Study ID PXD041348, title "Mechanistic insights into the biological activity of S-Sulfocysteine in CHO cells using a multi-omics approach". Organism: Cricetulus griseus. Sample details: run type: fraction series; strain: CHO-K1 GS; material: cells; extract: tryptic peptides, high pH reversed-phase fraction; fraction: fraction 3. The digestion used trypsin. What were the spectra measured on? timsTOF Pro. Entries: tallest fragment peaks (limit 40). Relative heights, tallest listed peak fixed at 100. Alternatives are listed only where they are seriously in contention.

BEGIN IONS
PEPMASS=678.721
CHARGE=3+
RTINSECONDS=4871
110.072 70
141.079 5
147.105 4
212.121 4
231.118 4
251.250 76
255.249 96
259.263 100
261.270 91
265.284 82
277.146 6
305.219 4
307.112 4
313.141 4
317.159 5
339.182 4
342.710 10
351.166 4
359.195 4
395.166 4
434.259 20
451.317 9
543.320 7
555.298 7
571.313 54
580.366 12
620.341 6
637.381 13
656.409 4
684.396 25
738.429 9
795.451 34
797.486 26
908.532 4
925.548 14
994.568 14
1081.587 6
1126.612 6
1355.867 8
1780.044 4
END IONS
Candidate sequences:
- (tmtpro)-EHLLQSNIGTGEK(tmtpro)	near certain, 99%
Modifications: a TMTpro tag on the N-terminus and a TMTpro tag on K13 | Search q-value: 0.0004
Peak annotations:
H immonium	110.072
b1	434.259
y1	451.317
a2	543.320
b7-NH3(2+)	555.298
b2	571.313
y2	580.366
y3	637.381
a3	656.409
b3	684.396
y4	738.429
y5	795.451
b4	797.486
y6	908.532
b5	925.548
b6-H2O	994.568
b7	1126.612